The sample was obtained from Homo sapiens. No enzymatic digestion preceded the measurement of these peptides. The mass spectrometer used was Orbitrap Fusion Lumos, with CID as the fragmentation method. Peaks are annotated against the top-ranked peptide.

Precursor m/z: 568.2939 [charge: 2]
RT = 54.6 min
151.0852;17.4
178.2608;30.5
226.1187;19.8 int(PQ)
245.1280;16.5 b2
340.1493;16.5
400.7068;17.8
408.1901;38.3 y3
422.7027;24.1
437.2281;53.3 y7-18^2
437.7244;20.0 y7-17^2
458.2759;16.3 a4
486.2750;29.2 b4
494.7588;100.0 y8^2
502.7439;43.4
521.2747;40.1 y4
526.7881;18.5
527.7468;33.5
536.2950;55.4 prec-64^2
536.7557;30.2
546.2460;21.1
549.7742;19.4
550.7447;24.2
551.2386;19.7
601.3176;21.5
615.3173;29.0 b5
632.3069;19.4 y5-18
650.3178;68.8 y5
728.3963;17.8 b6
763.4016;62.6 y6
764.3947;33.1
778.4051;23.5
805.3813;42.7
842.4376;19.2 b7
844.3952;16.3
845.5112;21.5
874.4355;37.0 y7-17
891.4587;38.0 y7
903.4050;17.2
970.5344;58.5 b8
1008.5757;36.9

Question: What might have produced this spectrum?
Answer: FPQIEINKM[+15.9949], almost certain

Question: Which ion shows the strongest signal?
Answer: Assignment for m/z 494.7588: y8^2, i.e. the last 8 residues (PQIEINKM), charge 2+.